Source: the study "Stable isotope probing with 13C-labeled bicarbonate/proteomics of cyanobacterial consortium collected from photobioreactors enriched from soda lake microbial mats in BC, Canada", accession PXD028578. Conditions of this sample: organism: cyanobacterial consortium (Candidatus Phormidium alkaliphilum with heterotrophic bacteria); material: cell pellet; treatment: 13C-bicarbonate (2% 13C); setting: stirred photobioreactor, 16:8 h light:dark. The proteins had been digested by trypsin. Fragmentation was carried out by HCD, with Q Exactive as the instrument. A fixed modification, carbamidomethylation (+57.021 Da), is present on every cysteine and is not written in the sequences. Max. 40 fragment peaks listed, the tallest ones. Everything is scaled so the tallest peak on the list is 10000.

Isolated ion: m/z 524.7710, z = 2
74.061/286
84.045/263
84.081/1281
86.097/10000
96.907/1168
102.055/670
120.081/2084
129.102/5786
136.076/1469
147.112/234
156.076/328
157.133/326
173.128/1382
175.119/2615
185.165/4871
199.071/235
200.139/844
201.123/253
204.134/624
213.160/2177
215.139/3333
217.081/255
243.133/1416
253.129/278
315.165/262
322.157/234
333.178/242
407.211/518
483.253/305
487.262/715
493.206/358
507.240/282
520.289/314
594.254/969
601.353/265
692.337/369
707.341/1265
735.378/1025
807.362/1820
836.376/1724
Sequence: VLELTCEGK (0.99)
Mods: only the fixed ones
Molecular formula: C44H77N11O16S
Error: +0.4 ppm
Matched intensity: 68%
Bond coverage: 7 of 8
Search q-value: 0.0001
Identified fragments:
  74.061 imm(T)
  84.045 imm(E-18)
  84.081 imm(K-17)
  86.097 imm(L/I)
  102.055 imm(E)
  129.102 y1-18
  147.112 y1
  185.165 a2
  204.134 y2
  213.160 b2
  215.139 int(LT)
  243.133 int(LE)
  315.165 y3-18
  333.178 y3
  493.206 y4
  594.254 y5
  707.341 y6
  836.376 y7